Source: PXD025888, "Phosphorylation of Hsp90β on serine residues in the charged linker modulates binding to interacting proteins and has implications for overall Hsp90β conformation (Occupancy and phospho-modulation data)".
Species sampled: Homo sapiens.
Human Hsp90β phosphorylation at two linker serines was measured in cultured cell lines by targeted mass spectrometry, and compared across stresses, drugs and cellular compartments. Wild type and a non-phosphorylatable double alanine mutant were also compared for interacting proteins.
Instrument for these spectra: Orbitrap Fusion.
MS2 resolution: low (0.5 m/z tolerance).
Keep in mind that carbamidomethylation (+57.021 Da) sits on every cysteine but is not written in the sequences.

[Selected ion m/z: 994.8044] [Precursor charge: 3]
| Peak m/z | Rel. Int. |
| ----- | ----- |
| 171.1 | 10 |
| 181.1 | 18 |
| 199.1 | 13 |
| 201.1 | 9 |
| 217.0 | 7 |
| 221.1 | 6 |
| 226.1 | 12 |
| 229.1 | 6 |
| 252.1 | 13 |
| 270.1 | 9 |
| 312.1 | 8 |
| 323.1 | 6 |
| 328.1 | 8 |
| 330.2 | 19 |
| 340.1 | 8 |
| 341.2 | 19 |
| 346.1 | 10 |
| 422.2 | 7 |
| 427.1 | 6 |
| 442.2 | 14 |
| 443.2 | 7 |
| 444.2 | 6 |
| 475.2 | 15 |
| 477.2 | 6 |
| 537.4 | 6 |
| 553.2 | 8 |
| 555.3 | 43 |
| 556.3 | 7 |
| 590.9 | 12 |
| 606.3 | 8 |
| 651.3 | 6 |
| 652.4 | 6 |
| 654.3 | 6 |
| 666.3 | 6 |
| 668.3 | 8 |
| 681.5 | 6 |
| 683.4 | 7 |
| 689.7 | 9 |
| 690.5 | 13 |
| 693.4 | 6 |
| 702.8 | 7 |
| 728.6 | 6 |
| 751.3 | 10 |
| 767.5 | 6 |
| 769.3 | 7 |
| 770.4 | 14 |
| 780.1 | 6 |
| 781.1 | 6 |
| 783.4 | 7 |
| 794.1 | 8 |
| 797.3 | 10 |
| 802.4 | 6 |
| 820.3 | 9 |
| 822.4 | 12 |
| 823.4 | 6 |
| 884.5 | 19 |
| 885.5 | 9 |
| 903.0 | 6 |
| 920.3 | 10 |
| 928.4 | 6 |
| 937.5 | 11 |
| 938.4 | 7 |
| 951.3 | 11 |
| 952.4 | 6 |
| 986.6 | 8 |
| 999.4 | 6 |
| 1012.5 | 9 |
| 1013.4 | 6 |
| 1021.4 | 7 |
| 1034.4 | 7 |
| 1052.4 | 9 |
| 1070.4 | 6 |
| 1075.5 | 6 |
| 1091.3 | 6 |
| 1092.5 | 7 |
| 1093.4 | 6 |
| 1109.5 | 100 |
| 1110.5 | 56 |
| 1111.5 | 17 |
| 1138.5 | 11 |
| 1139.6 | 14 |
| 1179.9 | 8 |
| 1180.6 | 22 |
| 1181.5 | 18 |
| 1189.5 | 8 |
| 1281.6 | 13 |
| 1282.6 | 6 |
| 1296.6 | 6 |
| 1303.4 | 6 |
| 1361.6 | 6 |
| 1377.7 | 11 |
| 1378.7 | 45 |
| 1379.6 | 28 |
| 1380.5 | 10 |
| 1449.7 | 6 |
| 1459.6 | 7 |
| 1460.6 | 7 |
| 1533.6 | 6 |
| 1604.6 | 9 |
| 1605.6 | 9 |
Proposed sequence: MPTFESEETK[+8.0142]DTEAPTAPQNSQLTWK[+8.0142]
Match probability: 99%
Formula: C116[13C]12H196N28[15N]4O47S | Calculated mass: 2981.3935 Da | Share of listed intensity explained: 62% | Cleavages seen: 22 of 25 | Protein match: Striatin-3 (STRN3, Q13033)
Fragment assignments: 341.2 [y2 +WK[+8.0142]], 171.1 [y2++], 442.2 [y3 +T], 555.3 [y4 +L], 683.4 [y5 +Q], 770.4 [y6 +S], 884.5 [y7 +N], 1012.5 [y8 +Q], 1109.5 [y9 +P], 1180.6 [y10 +A], 590.9 [y10++], 1281.6 [y11 +T], 1378.7 [y12 +P], 1449.7 [y13 +A], 1189.5 [y21++], 1377.7 [y24++ +TFE], 229.1 [b2 +MP], 330.2 [b3 +T], 477.2 [b4 +F], 606.3 [b5 +E], 693.4 [b6 +S], 822.4 [b7 +E], 951.3 [b8 +E], 1052.4 [b9 +T], 1303.4 [b11 +K[+8.0142]D], 652.4 [b11++], 702.8 [b12++ +T], 1533.6 [b13 +E], 767.5 [b13++], 1604.6 [b14 +A], 937.5 [b17++ +PTA], 323.1 [y2-H2O], 537.4 [y4-H2O], 666.3 [y5-NH3], 1092.5 [y9-NH3], 312.1 [b3-H2O], 1034.4 [b9-H2O], 928.4 [b17-H2O++], 201.1 [a2], 556.3 [y4 isotope], 823.4 [b7 isotope], 885.5 [y7 isotope], 952.4 [b8 isotope], 1013.4 [y8 isotope], 1093.4 [y9-NH3 isotope], 1110.5 [y9 isotope], 1181.5 [y10 isotope], 1282.6 [y11 isotope], 1379.6 [y12 isotope], 1605.6 [b14 isotope]